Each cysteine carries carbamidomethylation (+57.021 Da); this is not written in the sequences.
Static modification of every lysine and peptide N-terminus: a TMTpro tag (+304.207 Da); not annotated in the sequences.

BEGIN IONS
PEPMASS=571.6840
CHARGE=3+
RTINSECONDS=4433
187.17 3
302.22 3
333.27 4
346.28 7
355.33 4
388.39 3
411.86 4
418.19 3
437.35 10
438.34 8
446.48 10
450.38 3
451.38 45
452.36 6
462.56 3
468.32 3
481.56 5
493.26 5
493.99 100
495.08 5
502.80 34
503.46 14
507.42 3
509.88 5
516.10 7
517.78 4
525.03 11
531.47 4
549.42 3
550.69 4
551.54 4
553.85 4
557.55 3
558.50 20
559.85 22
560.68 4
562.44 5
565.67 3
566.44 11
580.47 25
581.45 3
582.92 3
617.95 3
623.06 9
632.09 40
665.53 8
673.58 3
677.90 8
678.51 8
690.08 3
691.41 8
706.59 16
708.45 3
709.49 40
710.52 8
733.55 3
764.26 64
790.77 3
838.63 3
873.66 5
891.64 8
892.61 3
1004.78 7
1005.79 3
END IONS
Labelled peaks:
451.38 y1
580.47 y2
709.49 y3
355.33 y3²⁺
411.86 y4²⁺
462.56 y5²⁺
531.47 b2
733.55 b4
891.64 b6
446.48 b6²⁺
1004.78 b7
502.80 b7²⁺
632.09 b9²⁺
562.44 y2-H2O
691.41 y3-H2O
873.66 b6-H2O
437.35 b6-H2O²⁺
493.99 b7-H2O²⁺
558.50 b8-H2O²⁺
623.06 b9-H2O²⁺
503.46 a2
452.36 y1 iso1
581.45 y2 iso1
710.52 y3 iso1
892.61 b6 iso1
1005.79 b7 iso1
Peptide matches:
* LLTTGTIEEK - 0.99
Calculated monoisotopic mass: 1712.0217 Da; Precursor error: +4.9 ppm; Share of listed intensity explained: 62%; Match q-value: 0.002; Source protein: DNA repair and recombination protein RAD54B (RAD54B, Q9Y620); Species: Homo sapiens; Measured neutral mass: 1712.030 Da

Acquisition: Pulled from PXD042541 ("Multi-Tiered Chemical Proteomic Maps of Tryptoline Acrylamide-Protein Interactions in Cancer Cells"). Source species: Homo sapiens. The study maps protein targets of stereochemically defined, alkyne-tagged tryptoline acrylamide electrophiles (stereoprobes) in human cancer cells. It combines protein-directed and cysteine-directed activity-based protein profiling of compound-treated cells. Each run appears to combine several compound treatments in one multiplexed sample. Human cancer cells treated with alkynylated stereoprobes; labelled proteins enriched and analysed by multiplexed chemoproteomic LC-MS/MS on Orbitrap Fusion/Eclipse. The sample: strain: Ramos; material: cells. The peptides result from digestion with trypsin. Fragmented using CID. Fragment m/z values are accurate only to about 0.5.